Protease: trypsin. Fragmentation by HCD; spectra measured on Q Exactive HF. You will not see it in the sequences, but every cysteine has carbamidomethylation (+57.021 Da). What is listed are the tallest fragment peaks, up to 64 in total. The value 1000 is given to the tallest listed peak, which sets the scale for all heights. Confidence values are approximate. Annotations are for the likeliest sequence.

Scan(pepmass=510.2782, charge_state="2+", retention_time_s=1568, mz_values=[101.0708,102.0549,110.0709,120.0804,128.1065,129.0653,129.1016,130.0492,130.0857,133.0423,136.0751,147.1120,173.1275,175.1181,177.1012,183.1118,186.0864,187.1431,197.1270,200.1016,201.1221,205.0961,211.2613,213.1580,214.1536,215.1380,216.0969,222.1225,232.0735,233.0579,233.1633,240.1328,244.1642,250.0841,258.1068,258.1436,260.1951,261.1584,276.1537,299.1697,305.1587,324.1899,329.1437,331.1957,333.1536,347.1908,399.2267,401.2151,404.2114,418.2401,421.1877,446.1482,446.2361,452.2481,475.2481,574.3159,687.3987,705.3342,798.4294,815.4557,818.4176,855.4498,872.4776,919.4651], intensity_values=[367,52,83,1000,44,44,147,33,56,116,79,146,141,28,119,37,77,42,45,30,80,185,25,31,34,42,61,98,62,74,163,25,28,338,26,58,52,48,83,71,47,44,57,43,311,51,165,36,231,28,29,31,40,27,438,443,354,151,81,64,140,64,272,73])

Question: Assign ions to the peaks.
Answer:
* 147.11 = y1 +K
* 276.15 = y2 +E
* 347.19 = y3 +A
* 404.21 = y4 +G
* 475.25 = y5 +A
* 574.32 = y6 +V
* 687.40 = y7 +L
* 815.46 = y8 +Q
* 872.48 = y9 +G
* 205.10 = b2 +FG
* 333.15 = b3 +Q
* 446.24 = b4 +L
* 129.10 = y1-H2O
* 130.09 = y1-NH3
* 258.14 = y2-H2O
* 798.43 = y8-NH3
* 399.23 = y8-H2O²⁺
* 855.45 = y9-NH3
* 177.10 = a2
* 305.16 = a3
* 418.24 = a4
* 129.07 = internal AG
* 186.09 = internal GQ
* 200.10 = internal AGA
* 213.16 = internal LV
* 258.11 = internal GAE
* 299.17 = internal GQL
* 329.14 = internal AGAE
* 101.07 = imm(Q)
* 102.05 = imm(E)
* 120.08 = imm(F)

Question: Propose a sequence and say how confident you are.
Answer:
#1 FGQLVAGAEK (confident, 99%)